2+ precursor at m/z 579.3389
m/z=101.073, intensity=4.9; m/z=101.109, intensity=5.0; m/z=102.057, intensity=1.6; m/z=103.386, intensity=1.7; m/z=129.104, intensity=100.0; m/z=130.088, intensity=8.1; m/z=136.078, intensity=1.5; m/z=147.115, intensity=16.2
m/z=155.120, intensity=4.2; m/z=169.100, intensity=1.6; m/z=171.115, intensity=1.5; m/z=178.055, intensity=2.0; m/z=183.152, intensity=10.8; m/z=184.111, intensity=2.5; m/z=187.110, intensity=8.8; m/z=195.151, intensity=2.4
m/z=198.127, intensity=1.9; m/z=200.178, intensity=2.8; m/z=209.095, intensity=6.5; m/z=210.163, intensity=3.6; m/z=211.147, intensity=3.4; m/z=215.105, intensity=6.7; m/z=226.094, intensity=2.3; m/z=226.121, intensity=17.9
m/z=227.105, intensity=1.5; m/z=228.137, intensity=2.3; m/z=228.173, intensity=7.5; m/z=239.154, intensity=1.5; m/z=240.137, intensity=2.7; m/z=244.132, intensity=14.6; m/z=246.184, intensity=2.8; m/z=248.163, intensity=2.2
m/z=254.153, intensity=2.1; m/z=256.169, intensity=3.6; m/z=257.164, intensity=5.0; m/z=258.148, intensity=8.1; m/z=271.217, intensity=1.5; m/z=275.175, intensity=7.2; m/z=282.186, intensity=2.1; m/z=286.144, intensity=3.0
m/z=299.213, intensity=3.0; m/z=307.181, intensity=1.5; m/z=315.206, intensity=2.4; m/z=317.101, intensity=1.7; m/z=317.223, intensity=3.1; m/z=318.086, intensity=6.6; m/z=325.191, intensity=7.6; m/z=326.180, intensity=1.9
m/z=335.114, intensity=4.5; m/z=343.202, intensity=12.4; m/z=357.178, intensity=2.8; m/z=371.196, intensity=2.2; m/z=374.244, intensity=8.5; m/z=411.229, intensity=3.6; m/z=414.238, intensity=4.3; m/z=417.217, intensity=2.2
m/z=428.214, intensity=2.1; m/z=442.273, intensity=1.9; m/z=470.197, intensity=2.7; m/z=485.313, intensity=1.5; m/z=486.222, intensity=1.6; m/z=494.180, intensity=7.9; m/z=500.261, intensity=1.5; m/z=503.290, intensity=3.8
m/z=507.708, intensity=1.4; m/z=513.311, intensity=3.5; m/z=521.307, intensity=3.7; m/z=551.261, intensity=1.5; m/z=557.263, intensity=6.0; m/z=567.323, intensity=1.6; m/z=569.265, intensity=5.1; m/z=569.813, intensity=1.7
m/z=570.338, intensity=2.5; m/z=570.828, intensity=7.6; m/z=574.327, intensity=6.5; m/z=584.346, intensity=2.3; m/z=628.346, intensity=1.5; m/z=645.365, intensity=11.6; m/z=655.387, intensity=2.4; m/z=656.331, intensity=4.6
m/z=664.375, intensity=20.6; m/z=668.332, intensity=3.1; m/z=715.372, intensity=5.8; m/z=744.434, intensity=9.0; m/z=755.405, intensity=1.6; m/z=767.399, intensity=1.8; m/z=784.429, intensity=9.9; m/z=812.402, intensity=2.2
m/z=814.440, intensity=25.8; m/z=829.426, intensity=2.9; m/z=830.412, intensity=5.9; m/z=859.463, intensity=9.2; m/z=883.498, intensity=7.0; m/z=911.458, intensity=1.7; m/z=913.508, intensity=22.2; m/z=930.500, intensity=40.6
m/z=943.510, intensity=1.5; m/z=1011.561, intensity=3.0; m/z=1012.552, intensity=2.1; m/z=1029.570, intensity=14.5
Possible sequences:
#1 KVADVAAEVQK - 0.99
Mass error: +15.6 ppm; Explained intensity: 53%; Order not fixed by the main ion series: none
Ion assignments:
* 129.104 = y1-18
* 930.500 = y9
* 147.115 = y1
* 1029.570 = y10
* 645.365 = y6
* 784.429 = b8
* 859.463 = y8
* 744.434 = y7
* 374.244 = y3
* 258.148 = y2-17
* 130.088 = y1-17
* 570.828 = p-17(2+)
* 228.173 = b2
* 275.175 = y2
* 883.498 = b9
* 574.327 = y5
* 257.164 = y2-18
* 101.109 = a1
* 101.073 = imm. Q
* 414.238 = b4
* 503.290 = y4
* 210.163 = b2-18
* 513.311 = b5
* 211.147 = b2-17
* 299.213 = b3
* 286.144 = int. VAD
* 1011.561 = b10
* 200.178 = a2
* 655.387 = b7
* 584.346 = b6
* 371.196 = int. VAAE
* 1012.552 = y10-17
* 282.186 = b3-17
* 767.399 = b8-17
* 102.057 = imm. E
* 567.323 = b6-17
* 485.313 = a5
* 271.217 = a3

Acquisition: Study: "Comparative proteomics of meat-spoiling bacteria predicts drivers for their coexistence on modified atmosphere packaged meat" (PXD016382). Sample conditions: material: bacterial cells; medium: meat simulation medium; time: exponential growth phase. The digestion used trypsin. The measurements used Q Exactive HF-X as the mass spectrometer and HCD for fragmentation.